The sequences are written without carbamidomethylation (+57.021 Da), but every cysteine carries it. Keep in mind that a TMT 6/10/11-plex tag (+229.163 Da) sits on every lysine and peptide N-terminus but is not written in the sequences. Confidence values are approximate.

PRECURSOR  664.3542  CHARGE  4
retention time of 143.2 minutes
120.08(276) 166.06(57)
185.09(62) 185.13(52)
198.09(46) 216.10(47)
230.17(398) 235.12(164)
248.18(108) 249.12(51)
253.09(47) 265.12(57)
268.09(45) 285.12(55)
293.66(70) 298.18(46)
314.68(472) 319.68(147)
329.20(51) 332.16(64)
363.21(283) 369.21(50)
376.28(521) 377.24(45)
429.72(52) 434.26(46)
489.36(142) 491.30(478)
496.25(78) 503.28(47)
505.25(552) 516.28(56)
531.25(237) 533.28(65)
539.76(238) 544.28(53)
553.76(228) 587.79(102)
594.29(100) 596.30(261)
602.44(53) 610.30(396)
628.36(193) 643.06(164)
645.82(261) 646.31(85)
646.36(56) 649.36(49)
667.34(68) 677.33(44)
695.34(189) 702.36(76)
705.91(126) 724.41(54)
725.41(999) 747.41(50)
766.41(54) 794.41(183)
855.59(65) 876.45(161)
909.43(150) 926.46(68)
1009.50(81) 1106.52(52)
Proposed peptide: FGCTVDM[+15.9949]NIALTTFIPHDK [90%]
Modified residues: oxidation on M7
Precursor mass error: +8.5 ppm
Backbone bonds with an ion: 10 of 18
Measured neutral mass: 2653.388 Da
Order not shown by the fragments: M7-I15
Peak identities: Imm-F (120.08), int. IA (185.13), intact tag (230.17), int. PH (235.12), int. TF (249.12), int. HD (253.09), y3(2+) (314.68), y4(2+) (363.21), y1 (376.28), b1 (377.24), b2 (434.26), y2 (491.30), b3 (594.29), y3 (628.36), a4 (667.34), b4-H2O (677.33), b4 (695.34), y4 (725.41), a5 (766.41), b5 (794.41), b6 (909.43), b8-CH4SO (1106.52)

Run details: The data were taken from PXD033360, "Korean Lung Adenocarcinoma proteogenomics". The sample comes from Homo sapiens. Sample details: material: lung tissue; clinical group: never-smoker lung adenocarcinoma without EGFR or ALK alteration; extract: tryptic peptides, high-pH reversed-phase fraction, global proteome; fraction: 12. The sample was digested using trypsin. Instrument used: Q Exactive. Fragmentation used: HCD.